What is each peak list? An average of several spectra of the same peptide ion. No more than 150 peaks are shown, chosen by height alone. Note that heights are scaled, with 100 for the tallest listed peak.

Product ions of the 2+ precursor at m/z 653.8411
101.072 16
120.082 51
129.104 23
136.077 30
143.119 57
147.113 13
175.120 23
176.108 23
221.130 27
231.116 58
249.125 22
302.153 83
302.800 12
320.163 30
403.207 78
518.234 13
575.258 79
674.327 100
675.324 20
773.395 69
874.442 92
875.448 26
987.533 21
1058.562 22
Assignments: y1 at 175.12, y4 at 403.21, y5 at 518.23, y6 at 575.26, y7 at 674.33, y8 at 773.40, y9 at 874.44, y10 at 987.53, y11 at 1058.56, b2 at 249.13, b3 at 320.16, b2-H2O at 231.12, b3-H2O at 302.15, a2 at 221.13, imm F at 120.08, y7 iso1 at 675.32, y9 iso1 at 875.45
Leading candidate: FTALTVVGDGNGR - 0.99
Chemical formula: C56H91N17O19 | Calculated monoisotopic mass: 1305.6677 Da | Explained intensity: 82% | Cleavages seen: 9 of 12 | Protein's organism: Escherichia coli | Residues whose order the peaks leave open: F1-T2, G10-G12

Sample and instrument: Sample organism: Escherichia coli. Peptide fragmentation: HCD.